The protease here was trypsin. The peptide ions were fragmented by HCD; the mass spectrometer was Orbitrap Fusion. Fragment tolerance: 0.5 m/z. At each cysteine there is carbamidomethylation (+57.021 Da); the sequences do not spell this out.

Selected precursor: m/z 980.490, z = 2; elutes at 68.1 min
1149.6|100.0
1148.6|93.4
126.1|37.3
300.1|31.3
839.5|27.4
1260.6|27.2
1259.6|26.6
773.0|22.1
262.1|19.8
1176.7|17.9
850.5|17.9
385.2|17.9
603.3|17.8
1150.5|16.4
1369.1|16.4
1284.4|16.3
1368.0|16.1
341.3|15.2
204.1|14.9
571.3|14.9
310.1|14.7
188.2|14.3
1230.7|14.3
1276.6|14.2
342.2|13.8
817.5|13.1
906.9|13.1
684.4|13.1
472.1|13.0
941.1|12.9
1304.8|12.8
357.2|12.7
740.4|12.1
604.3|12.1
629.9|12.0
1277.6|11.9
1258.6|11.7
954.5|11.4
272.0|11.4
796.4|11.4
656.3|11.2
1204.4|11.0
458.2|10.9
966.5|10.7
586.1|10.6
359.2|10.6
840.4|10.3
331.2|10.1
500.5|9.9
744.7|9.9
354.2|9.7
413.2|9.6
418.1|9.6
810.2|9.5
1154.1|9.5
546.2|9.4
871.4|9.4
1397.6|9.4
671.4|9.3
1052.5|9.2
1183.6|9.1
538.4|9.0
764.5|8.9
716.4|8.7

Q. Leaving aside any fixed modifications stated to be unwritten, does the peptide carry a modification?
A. No, none.

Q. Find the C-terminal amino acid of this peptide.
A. K = lysine.

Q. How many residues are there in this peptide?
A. Number of residues: 18.

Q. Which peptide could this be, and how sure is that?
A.
* ADIIDGVQPPDVEMAVYK (0.99)

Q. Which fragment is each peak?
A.
y2 310.1
y6 740.4
y7 839.5
y8 954.5
y10 1148.6
y11 1276.6
b3 300.1
b4 413.2
b7 684.4
y11-H2O 1258.6
a4 385.2
a7 656.3
y7 M+1 840.4
y11 M+1 1277.6

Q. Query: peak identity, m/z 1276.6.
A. The m/z 1276.6 peak is y11, meaning the last 11 residues (QPPDVEMAVYK), charge 1+.

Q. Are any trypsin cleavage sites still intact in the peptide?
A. Missed cleavages: none.

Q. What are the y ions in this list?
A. y2, y6, y7, y8, y10 and y11.

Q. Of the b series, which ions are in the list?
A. b3, b4 and b7.